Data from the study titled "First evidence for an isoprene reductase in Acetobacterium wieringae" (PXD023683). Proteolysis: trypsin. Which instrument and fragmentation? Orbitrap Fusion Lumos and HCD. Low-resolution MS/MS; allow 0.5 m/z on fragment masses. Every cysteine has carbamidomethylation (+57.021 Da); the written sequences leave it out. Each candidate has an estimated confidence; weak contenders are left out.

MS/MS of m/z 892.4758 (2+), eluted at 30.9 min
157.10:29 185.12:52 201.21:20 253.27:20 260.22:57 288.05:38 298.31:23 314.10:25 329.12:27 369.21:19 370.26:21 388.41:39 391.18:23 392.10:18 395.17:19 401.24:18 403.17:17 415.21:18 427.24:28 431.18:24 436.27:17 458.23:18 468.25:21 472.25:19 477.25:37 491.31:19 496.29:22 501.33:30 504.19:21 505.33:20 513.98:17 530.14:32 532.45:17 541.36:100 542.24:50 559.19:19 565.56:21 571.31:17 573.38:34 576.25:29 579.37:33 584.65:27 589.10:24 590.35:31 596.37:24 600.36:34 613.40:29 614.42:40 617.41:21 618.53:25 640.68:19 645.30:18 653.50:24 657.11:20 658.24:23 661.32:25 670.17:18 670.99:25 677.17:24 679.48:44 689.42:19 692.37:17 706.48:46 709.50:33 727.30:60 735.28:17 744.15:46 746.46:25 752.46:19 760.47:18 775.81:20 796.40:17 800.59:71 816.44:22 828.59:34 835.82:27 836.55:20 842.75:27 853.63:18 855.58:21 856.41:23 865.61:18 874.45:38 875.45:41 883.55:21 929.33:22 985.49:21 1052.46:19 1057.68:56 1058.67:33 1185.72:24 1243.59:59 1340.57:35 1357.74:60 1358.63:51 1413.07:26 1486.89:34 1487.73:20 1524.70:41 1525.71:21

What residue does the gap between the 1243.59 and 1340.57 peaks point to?
Difference 96.98, in line with proline (P) (residue mass 97.05).

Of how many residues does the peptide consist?
17 residues long.

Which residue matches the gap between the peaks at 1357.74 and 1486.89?
Taking the difference yields 129.15, in agreement with glutamate (E), residue mass 129.04.

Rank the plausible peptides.
LALEGDQSDKGEPAILK
Match confidence: 99%

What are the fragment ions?
y2 (260.22); y5 (541.36); y8 (855.58); y10 (1057.68); y11 (1185.72); y13 (1357.74); y13 2+ (679.48); y14 (1486.89); y14 2+ (744.15); y15 2+ (800.59); b2 (185.12); b3 (298.31); b4 (427.24); b9 (929.33); b12 (1243.59); b13 (1340.57); b14 2+ (706.48); b15 (1524.70); b8-H2O (796.40); a2 (157.10); a6 (571.31); b7-H2O or y7-H2O (709.50); b7 or y7 (727.30); p-H2O 2+ (883.55); y10 isotope (1058.67); y13 isotope (1358.63); y14 isotope (1487.73); b15 isotope (1525.71)

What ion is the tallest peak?
m/z 541.36 corresponds to y5, i.e. the last 5 residues (PAILK), charge 1+.